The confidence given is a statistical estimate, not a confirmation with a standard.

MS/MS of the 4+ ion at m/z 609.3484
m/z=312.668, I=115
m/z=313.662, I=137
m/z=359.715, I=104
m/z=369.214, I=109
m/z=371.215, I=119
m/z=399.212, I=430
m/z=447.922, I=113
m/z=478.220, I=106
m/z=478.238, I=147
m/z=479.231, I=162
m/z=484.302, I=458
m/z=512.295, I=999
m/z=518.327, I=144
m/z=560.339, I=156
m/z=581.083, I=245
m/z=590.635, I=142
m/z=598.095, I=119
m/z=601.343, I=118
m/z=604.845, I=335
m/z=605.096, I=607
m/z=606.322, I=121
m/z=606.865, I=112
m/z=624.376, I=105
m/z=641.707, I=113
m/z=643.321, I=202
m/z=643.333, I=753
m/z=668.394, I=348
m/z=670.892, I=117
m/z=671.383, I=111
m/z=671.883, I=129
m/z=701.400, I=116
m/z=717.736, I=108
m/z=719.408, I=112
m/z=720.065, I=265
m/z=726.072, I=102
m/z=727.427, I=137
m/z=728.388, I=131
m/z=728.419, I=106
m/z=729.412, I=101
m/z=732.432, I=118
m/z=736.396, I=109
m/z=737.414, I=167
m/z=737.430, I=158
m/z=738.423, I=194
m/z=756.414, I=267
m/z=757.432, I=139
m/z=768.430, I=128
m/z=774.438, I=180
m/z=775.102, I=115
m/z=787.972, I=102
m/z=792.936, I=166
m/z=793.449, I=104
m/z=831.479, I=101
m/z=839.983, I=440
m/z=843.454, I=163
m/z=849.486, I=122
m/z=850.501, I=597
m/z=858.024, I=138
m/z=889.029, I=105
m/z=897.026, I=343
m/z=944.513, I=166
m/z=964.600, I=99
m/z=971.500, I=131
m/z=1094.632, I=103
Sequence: ARGNIMLSQKLQMILKDYAKL
Confidence in the match: secure, 99%
Modifications: none; Molecular formula: C108H188N30O29S2; Calculated mass: 2433.3600 Da; Error: +1.8 ppm; Matched intensity: 59%; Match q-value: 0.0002; Protein match: Peroxisomal multifunctional enzyme type 2 (Hsd17b4, P51660); Location: 715-735; Protein's organism: Mus musculus; Residues whose order the peaks leave open: A1-N4, L11-Q12, K16-K20
Peak labels: 737.414 y6; 369.214 y6++; 850.501 y7; 1094.632 y9; 668.394 y11++; 732.432 y12++; 839.983 y14++; 641.707 y16+++; 399.212 b4; 512.295 b5; 643.333 b6; 756.414 b7; 843.454 b8; 971.500 b9; 736.396 b13++; 792.936 b14++; 849.486 b15++; 768.430 b20+++; 719.408 y6-H2O; 831.479 y14-NH3++; 313.662 b6-NH3++; 738.423 b7-H2O; 371.215 a4; 484.302 a5; 728.419 a7; 604.845 precursor-H2O++++; 605.096 precursor-NH3++++

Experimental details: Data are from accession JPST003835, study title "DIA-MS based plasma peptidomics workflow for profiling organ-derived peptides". Taxon: Mus musculus. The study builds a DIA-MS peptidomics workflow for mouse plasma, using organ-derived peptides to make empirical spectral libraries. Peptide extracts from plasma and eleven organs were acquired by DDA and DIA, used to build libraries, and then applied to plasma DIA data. Recorded for this sample: material: liver; extract: endogenous peptide extract. Digestion protocol: none (no protease). The mass spectrometer was timsTOF HT.